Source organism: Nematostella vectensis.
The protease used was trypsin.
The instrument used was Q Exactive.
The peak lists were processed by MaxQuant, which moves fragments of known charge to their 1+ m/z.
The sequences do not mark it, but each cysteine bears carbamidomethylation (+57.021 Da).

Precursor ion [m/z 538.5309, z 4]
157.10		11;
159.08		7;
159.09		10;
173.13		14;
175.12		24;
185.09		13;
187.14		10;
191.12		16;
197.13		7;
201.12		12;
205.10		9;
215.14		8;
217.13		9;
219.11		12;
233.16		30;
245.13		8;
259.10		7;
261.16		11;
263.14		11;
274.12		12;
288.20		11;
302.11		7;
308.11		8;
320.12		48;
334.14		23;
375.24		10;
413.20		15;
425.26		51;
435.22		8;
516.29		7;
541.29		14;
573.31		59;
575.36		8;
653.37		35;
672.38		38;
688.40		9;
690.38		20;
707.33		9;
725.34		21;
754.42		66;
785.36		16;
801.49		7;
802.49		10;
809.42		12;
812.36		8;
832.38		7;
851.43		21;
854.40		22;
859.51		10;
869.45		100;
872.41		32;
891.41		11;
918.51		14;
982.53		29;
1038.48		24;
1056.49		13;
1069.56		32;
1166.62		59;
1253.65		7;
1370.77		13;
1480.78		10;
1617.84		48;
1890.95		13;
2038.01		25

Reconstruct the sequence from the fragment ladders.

Precursor m/z 538.5309, charge 4+, neutral mass 2150.094 Da.

From a start of water plus a proton (19.018), the y ions read from the C-terminal end:
y1 175.12: +156.10 = R
y2 288.20: +113.08 = L/I
y3 425.26: +137.06 = H
y5 653.37: +228.11 = perhaps D + L/I, or E + V, or M + P (order unknown)
y6 754.42: +101.05 = T
y7 869.45: +115.03 = D
y8 982.53: +113.08 = L/I
y9 1069.56: +87.03 = S
y10 1166.62: +97.06 = P
y11 1253.65: +87.03 = S
y ion 1480.78: +227.13 = perhaps A + R, or L/I + N, or Q + V (order unknown)
y ion 1617.84: +137.06 = H
y ion 1890.95: +273.11 = perhaps C(+57.02) + L/I, or S + W (order unknown)
y ion 2038.01: +147.06 = F
Whole peptide (MH+) minus the last y ion: 113.09 = L/I

Partial sequence: LF[273.11]H[227.13]SPSLDT[228.11]HLR. L is written for L/I.

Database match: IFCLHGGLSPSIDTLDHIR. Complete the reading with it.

- C[Carbamidomethyl]L: calculated 273.115, observed 273.11
- GGL: calculated 227.127, observed 227.13
- LD: calculated 228.111, observed 228.11
Total: 2150.094 Da calculated, 2150.094 Da from the precursor.

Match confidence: almost certain, 99%
Fragment matches:
* 175.12 = y1
* 288.20 = y2
* 425.26 = y3
* 653.37 = y5
* 754.42 = y6
* 869.45 = y7
* 435.22 = y7²⁺
* 982.53 = y8
* 1069.56 = y9
* 1166.62 = y10
* 1253.65 = y11
* 1480.78 = y14
* 1617.84 = y15
* 809.42 = y15²⁺
* 1890.95 = y17
* 2038.01 = y18
* 261.16 = b2
* 851.43 = y7-H2O
* 233.16 = a2
* 157.10 = int SP-CO
* 173.13 = int LS-CO
* 185.09 = int SP
* 187.14 = int TL-CO
* 197.13 = int TL-H2O
* 201.12 = int LS
* 215.14 = int TL
* 274.12 = int CL
* 308.11 = int FC
* 413.20 = int PSID